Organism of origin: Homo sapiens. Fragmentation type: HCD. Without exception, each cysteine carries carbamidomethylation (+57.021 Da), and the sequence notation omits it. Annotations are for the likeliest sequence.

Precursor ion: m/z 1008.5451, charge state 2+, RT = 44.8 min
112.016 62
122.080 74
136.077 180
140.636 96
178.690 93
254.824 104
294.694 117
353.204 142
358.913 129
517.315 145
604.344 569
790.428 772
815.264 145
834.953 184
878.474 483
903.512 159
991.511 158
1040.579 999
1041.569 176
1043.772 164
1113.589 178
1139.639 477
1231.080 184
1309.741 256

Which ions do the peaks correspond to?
{"517.315": "y4+", "604.344": "y5+", "790.428": "y6+", "903.512": "y7+", "1040.579": "y8+", "1139.639": "y9+", "1309.741": "y11+", "834.953": "y15++", "878.474": "y16++", "1113.589": "b11+"}

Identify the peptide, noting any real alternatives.
LFSGSQSGLVHIWSLQTR
ID confidence: near certain, 99%

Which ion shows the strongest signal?
Assignment for m/z 1040.579: y8+, i.e. the last 8 residues (HIWSLQTR), charge 1+.

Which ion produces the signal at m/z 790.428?
Assignment for m/z 790.428: y6+, i.e. the last 6 residues (WSLQTR), charge 1+.

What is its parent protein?
Guanine nucleotide-binding protein subunit beta-like protein 1 (GNB1L, Q9BYB4), residues 40 to 57.